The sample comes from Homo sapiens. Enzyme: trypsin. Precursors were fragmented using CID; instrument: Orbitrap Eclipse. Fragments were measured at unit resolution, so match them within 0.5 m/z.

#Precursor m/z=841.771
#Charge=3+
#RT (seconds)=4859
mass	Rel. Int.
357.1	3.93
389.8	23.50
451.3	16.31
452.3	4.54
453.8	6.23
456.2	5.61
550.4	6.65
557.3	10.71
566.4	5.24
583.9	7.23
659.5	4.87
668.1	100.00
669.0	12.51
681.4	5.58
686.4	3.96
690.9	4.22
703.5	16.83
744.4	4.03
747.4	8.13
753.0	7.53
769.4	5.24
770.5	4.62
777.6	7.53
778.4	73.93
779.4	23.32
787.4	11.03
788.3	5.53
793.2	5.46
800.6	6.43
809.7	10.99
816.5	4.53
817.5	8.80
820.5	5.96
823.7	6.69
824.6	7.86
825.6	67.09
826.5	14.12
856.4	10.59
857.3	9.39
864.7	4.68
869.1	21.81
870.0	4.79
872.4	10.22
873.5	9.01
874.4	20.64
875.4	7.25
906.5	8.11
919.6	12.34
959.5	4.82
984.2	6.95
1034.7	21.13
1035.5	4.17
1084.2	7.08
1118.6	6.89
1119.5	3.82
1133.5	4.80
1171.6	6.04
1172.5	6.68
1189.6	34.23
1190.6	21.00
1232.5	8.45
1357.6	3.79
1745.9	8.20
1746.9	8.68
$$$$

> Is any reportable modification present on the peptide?
Yes, namely a TMTpro tag on K20.

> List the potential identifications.
NEIVTETSPFAPAFLQPDDK(+304.21)
Chance of being right: 99%

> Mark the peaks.
y9^2 668.1 | y4 778.4 | y12^2 825.6 | b11 1189.6 | y4^2 389.8 | y4 13C 779.4 | y13^2 869.1 | y16^2 1034.7 | b11 13C 1190.6 | b8 874.4 | y10^2 703.5 | y1 451.3 | y14^2 919.6 | b7 787.4 | b15^2 809.7 | b5 557.3 | b8-H2O 856.4 | b16 13C 1746.9 | b16 1745.9 | y5 906.5 | b14^2 753.0 | b8 13C 875.4 | y7^2 583.9 | y17^2 1084.2 | y15^2 984.2 | b10 1118.6 | b11-NH3 1172.5 | b15-H2O^2 800.6 | y5^2 453.8 | b11-H2O 1171.6 | b4 456.2 | y3 681.4 | b7 13C 788.3 | b7-H2O 769.4 | y2 566.4 | y1 13C 452.3 | y12-H2O^2 816.5 | b6 686.4 | b3 357.1 | b10 13C 1119.5 | b13 1357.6

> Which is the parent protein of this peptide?
Microtubule-associated protein 2 (MAP2, P11137), residues 331 to 350.

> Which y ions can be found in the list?
y1, y2, y3, y4, y5, y7, y9, y10, y12, y13, y14, y15, y16 and y17.

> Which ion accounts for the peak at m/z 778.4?
The annotation at m/z 778.4 is y4, which stands for the last 4 residues (PDDK), charge 1+.

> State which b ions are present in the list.
b3, b4, b5, b6, b7, b8, b10, b11, b13, b14, b15 and b16.